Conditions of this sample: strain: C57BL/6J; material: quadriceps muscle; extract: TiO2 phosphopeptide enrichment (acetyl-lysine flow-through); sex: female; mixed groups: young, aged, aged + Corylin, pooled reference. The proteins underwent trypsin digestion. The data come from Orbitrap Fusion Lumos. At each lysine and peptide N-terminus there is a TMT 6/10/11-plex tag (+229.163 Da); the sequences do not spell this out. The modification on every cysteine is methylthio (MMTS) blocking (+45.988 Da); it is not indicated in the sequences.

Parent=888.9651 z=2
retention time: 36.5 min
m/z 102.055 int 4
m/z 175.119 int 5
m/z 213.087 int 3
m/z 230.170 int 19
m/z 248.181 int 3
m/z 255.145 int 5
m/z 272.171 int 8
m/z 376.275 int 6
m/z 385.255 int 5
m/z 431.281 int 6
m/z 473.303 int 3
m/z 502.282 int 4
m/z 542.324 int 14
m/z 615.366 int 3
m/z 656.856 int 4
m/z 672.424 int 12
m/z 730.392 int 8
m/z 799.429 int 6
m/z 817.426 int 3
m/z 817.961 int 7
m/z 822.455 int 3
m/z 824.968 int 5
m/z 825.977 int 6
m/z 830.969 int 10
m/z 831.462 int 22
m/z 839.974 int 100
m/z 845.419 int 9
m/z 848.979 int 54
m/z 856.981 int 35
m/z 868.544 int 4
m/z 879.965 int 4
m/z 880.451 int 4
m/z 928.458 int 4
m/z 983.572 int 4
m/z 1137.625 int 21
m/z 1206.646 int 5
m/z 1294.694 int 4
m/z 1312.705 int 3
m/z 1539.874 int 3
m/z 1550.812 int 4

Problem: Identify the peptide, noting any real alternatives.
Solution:
* SRS(ph)PLQPTSEIPR (very strong, 99%)

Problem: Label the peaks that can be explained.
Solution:
mz,ion
102.055,E immonium
175.119,y1
230.170,tag ion
255.145,y2-NH3
272.171,y2
385.255,y3
473.303,b2
542.324,b3-H3PO4
799.429,y7
839.974,prec-H3PO4++
879.965,prec-H2O++
880.451,prec-NH3++
1137.625,y10
1206.646,y11-H3PO4
1294.694,b10-H3PO4

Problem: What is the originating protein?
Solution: E3 ubiquitin-protein ligase RLIM (Rlim, Q9WTV7), residues 227 to 239.

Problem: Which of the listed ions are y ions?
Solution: y1, y2, y3, y7 and y10.

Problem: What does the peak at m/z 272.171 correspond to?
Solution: The ion y2 accounts for m/z 272.171: the last 2 residues (PR), charge 1+.

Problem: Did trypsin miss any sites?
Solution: Count: 1. Location: after R2.